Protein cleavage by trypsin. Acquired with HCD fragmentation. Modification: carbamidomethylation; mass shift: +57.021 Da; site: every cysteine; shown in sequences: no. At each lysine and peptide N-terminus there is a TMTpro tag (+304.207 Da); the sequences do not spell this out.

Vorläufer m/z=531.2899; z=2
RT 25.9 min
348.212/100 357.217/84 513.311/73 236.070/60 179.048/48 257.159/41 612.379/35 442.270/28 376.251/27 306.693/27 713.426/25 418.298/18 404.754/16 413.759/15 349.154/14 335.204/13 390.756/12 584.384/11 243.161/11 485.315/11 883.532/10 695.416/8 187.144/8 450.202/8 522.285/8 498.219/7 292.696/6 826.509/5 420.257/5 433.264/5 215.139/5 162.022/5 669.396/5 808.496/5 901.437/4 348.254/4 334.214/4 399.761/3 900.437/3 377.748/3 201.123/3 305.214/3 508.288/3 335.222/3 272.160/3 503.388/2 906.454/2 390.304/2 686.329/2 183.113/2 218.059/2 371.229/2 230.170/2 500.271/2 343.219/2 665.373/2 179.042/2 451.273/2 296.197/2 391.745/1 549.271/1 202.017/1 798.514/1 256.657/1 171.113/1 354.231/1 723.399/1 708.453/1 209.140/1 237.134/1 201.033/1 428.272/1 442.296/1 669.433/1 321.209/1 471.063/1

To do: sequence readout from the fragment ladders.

The precursor has m/z 531.2899 and charge 2+, which gives a neutral mass of 1060.565 Da.

y ladder, read from the C-terminal end, beginning with water plus a proton (19.018):
y1 179.048: +160.030 = C(+57.02)
y2 236.070: +57.022 = G
y3 349.154: +113.084 = L/I
y4 450.202: +101.048 = T
y5 549.271: +99.069 = V
y6 686.329: +137.058 = H
Step from the final y ion to the whole peptide (MH+): 375.24 = A with the terminal +304.21

b ladder, starting at 1.007 for a proton, read from the N-terminus:
b1 376.251: +375.244 = A with the terminal +304.21
b2 513.311: +137.060 = H
b3 612.379: +99.068 = V
b4 713.426: +101.047 = T
b5 826.509: +113.083 = L/I
b6 883.532: +57.023 = G
Remaining mass between the last b ion and MH+ - H2O: 160.03 = C(+57.02)

The spectrum is assigned to AHVTLGC, calculated mass 1060.566 Da. These steps cannot tell L from I.

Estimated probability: 0.99
Fragment ions:
internal-LG	171.113
y1	179.048
internal-VT-H2O	183.113
internal-TL-CO	187.144
internal-VT	201.123
internal-HV-CO	209.140
internal-TL	215.139
y2-H2O	218.059
y2	236.070
internal-HV	237.134
internal-TLG	272.160
intact tag	305.214
b4-H2O++	348.212
a1	348.254
y3	349.154
b4++	357.217
internal-VTLG	371.229
b1	376.251
b5-H2O++	404.754
b5++	413.759
b6-H2O++	433.264
b6++	442.270
y4	450.202
a2	485.315
b2	513.311
p-H2O++	522.285
y5	549.271
a3	584.384
b3	612.379
y6	686.329
b4-H2O	695.416
b4	713.426
a5	798.514
b5-H2O	808.496
b5	826.509
b6	883.532